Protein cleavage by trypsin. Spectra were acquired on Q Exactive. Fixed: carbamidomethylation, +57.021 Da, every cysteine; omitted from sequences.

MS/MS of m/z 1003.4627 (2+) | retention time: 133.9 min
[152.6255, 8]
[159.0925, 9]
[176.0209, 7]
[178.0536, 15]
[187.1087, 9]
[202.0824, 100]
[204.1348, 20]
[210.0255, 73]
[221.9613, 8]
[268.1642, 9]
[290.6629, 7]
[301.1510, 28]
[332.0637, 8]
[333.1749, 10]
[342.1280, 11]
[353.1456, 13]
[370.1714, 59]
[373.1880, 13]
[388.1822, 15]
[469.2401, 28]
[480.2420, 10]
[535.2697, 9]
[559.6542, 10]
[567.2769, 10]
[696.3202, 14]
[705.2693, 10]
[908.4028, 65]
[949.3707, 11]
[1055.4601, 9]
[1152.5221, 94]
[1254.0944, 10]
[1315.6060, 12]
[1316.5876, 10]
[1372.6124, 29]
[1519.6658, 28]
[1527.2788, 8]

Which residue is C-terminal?
Residue: lysine (K).

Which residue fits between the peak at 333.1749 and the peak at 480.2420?
The gap equals 147.0671 and corresponds to phenylalanine (F), which has a residue mass of 147.0684.

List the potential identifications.
SNVSVFGYPFPDESFEGK (99%)

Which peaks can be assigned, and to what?
204.1348 [y(2)], 333.1749 [y(3)], 480.2420 [y(4)], 567.2769 [y(5)], 696.3202 [y(6)], 908.4028 [y(8)], 1055.4601 [y(9)], 1152.5221 [y(10)], 1372.6124 [y(12)], 1519.6658 [y(13)], 202.0824 [b(2)], 301.1510 [b(3)], 388.1822 [b(4)], 187.1087 [y(2)-NH3], 370.1714 [b(4)-H2O], 469.2401 [b(5)-H2O], 342.1280 [int. PDE], 705.2693 [int. PDESFE]

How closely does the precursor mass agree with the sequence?
Using the theoretical m/z of 1003.4625, one obtains an error of +0.2 ppm.

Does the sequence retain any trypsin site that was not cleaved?
No.